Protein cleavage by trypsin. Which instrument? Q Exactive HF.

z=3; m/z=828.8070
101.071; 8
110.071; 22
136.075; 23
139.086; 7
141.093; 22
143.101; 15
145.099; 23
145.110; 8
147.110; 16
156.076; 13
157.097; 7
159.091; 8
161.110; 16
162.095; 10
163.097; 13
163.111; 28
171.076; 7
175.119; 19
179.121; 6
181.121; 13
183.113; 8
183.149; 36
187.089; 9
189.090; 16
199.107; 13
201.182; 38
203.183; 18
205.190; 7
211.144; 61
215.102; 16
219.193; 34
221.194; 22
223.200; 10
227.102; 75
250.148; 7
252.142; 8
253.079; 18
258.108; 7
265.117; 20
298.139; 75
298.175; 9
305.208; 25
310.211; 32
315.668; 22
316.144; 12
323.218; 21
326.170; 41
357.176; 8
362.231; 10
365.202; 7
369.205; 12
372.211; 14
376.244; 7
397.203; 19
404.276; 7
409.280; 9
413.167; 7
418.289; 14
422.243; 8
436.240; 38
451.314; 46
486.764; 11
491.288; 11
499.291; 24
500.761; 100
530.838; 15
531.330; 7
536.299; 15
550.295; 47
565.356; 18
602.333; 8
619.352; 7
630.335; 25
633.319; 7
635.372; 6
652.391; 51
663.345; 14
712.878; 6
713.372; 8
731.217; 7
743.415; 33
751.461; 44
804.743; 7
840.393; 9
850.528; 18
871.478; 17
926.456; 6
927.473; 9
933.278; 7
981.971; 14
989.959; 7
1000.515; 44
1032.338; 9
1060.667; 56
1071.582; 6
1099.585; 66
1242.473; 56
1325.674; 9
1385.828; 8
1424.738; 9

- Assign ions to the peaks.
  451.314 (y1 +K(+304.21)) | 565.356 (y2 +N) | 652.391 (y3 +S) | 751.461 (y4 +V) | 850.528 (y5 +V) | 1060.667 (y7 +PL) | 530.838 (y7 2+) | 1385.828 (y10 +PEV) | 362.231 (b1 +(+304.21)-G) | 499.291 (b2 +H) | 250.148 (b2 2+) | 630.335 (b3 +M) | 315.668 (b3 2+) | 743.415 (b4 +I) | 372.211 (b4 2+) | 871.478 (b5 +Q) | 436.240 (b5 2+) | 1000.515 (b6 +E) | 500.761 (b6 2+) | 1099.585 (b7 +V) | 550.295 (b7 2+) | 1325.674 (b9 +PE) | 663.345 (b9 2+) | 1424.738 (b10 +V) | 712.878 (b10 2+) | 635.372 (y3-NH3) | 602.333 (a3) | 1071.582 (a7) | 310.211 (int. VPL) | 326.170 (int. EVP) | 357.176 (int. QEV) | 409.280 (int. VPLV) | 101.071 (immonium Q) | 110.071 (immonium H)

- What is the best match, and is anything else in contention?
  (+304.21)-GHMIQEVPEVPLVVSNK(+304.21)
Assignment confidence: very high
Not ruled out: nothing close

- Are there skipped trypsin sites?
  None were missed.

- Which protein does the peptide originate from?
  Large ribosomal subunit protein uL4 C-terminal domain-containing protein (C7M84_023806, A0A3R7SZH4), residues 145 to 161.